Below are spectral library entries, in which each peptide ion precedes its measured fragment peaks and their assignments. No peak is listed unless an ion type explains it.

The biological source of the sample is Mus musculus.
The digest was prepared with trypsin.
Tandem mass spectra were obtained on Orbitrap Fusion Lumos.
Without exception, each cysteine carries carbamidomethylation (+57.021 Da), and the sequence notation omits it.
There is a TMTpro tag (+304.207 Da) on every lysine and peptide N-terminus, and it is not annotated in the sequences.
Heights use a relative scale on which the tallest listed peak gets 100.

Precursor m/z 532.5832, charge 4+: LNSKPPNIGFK
120.080 15 immonium F
212.102 7 int PN
305.214 30 intact tag
309.155 18 int PPN
390.303 4 a1
418.298 19 b1
422.239 4 int PPNI
451.319 49 y1
517.335 4 b4-H2O 2+
598.387 20 y2
601.362 3 b3-H2O
619.372 7 b3
655.408 35 y3
768.492 6 y4
979.587 3 y6
1023.679 31 a4
1034.652 4 b4-NH3
1051.674 100 b4
1059.613 2 y7-NH3
1076.639 9 y7
1331.825 3 a7
1359.821 19 b7
How sure: 99%